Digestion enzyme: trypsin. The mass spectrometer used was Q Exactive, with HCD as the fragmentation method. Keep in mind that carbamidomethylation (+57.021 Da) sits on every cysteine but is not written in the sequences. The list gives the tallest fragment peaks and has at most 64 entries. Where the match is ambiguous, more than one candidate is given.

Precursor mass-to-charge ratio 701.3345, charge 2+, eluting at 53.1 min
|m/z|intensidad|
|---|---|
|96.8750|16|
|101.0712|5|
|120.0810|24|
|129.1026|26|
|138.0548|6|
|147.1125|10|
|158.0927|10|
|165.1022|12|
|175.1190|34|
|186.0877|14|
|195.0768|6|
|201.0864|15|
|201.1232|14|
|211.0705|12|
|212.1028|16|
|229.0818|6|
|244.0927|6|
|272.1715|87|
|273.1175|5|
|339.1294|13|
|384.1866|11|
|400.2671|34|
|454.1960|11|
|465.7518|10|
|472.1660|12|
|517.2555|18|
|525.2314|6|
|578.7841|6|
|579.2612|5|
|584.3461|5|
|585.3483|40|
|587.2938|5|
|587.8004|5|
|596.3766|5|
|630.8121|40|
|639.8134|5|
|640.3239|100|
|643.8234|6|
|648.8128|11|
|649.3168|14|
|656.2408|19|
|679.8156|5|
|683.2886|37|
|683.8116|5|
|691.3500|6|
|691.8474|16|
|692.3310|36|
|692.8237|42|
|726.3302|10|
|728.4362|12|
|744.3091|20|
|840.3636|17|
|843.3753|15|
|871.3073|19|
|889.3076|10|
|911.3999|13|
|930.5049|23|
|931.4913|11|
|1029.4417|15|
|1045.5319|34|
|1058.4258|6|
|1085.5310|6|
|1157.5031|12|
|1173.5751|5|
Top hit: [Delta:H(2)C(2)]-DSQDSDNTIKPR (85%); alternatively other (15%)
Calculated mass: 1400.6532 Da | Precursor mass error: +0.9 ppm | Share of listed intensity explained: 45% | Precursor neutral mass: 1400.654 Da | Residues the ladder does not order: S5-D6, N7-T8
Peak labels: imm Q = 101.0712, y1-NH3 = 158.0927, y1 = 175.1190, a2 = 201.0864, b2-H2O = 211.0705, b2 = 229.0818, internal QD = 244.0927, y2 = 272.1715, b3-H2O = 339.1294, y3 = 400.2671, y8^2 = 465.7518, b4 = 472.1660, y10-NH3^2 = 578.7841, y10^2 = 587.2938, y10^2 M+1 = 587.8004, y5-H2O = 596.3766, y11^2 = 630.8121, precursor-H2O^2 = 692.3310, precursor-NH3^2 = 692.8237, y6 = 728.4362, b8-H2O = 871.3073, b8 = 889.3076, y8 = 930.5049, y9 = 1045.5319, y10 = 1173.5751